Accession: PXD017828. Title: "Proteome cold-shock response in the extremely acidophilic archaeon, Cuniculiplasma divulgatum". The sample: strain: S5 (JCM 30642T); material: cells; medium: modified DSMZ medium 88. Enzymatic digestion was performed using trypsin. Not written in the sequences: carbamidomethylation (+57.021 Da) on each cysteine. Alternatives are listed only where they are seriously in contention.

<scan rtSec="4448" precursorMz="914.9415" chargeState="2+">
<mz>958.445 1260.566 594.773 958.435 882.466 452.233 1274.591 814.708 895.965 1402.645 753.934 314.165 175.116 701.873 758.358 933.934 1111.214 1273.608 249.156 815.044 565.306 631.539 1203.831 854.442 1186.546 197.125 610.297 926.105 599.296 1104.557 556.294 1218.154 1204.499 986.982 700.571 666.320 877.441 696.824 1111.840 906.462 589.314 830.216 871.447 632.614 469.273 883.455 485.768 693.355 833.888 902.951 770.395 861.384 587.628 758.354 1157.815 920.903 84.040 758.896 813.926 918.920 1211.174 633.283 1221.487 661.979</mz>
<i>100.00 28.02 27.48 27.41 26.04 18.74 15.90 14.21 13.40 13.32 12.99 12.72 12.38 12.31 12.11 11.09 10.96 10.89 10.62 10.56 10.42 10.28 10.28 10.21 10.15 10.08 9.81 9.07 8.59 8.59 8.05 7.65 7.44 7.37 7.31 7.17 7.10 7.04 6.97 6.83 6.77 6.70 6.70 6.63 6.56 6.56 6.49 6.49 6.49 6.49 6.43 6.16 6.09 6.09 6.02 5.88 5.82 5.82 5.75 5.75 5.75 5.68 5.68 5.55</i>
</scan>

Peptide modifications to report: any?
No modifications to list.

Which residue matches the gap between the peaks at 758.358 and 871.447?
The interval measures 113.089 and matches leucine or isoleucine (L/I), residue mass 113.084.

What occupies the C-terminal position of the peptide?
Arginine [R].

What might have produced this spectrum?
* AIELESDIPDFFYNR	0.99

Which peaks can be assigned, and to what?
175.116 -> y1+ | 314.165 -> b3+ | 452.233 -> y3+ | 556.294 -> b5+ | 599.296 -> y4+ | 758.358 -> b7+ | 861.384 -> y6+ | 871.447 -> b8+ | 958.445 -> y7+ | 1186.546 -> y9+ | 1273.608 -> y10+ | 1402.645 -> y11+

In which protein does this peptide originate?
TPR repeats containing protein (CPM_0283, A0A1N5SQM0), residues 112 to 126.

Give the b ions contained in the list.
b3, b5, b7 and b8.

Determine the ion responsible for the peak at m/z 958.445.
The ion y7+ accounts for m/z 958.445: the last 7 residues (PDFFYNR), charge 1+.

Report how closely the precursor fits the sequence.
The expected m/z is 914.9412, making the error +0.3 ppm.